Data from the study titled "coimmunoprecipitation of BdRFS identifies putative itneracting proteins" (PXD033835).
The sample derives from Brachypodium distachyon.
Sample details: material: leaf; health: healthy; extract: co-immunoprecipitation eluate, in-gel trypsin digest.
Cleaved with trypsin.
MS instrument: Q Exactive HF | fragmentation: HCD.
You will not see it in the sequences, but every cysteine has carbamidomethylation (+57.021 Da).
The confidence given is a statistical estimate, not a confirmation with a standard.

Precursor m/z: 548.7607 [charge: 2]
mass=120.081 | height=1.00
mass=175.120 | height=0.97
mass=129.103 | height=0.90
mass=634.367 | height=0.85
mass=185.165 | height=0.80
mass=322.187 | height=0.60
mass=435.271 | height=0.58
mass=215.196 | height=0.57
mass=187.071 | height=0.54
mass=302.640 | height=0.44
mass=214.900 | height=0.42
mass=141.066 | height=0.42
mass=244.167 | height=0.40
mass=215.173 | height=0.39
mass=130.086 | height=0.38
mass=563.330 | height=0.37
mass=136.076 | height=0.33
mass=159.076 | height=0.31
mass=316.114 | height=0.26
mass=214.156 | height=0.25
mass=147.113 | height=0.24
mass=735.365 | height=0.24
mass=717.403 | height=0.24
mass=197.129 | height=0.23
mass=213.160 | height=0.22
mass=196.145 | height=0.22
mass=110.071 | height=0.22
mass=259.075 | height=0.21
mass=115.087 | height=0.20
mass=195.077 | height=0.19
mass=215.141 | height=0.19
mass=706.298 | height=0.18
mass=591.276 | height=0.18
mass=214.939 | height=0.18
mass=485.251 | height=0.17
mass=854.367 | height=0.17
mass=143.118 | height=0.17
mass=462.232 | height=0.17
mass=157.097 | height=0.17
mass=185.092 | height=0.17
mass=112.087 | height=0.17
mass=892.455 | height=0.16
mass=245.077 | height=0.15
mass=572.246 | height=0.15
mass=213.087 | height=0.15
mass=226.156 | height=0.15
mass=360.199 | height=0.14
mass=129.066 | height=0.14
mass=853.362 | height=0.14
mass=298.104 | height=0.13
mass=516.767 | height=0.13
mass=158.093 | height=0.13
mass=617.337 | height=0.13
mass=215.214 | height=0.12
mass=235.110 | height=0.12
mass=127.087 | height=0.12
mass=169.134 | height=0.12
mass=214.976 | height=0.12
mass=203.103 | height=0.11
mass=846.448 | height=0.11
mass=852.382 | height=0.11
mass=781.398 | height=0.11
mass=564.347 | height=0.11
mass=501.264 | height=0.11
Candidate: ADEM[Oxidation]AQIFR, probability 0.99
Theoretical neutral mass: 1095.5019 Da
Intensity explained: 36%
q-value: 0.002
Source protein: Small ribosomal subunit protein bS1c (LOC100823611, I1H638)
Order taken from the database: A1-D2
Fragment ions: 175.120 y1+ +R, 322.187 y2+ +F, 435.271 y3+ +I, 563.330 y4+ +Q, 634.367 y5+ +A, 781.398 y6+ +M[Oxidation], 187.071 b2+ +AD, 316.114 b3+ +E, 158.093 y1-NH3+, 617.337 y5-NH3+, 717.403 y6-CH4SO+, 846.448 y7-CH4SO+, 298.104 b3-H2O+, 159.076 a2+, 112.087 R-NH3 immonium, 120.081 F immonium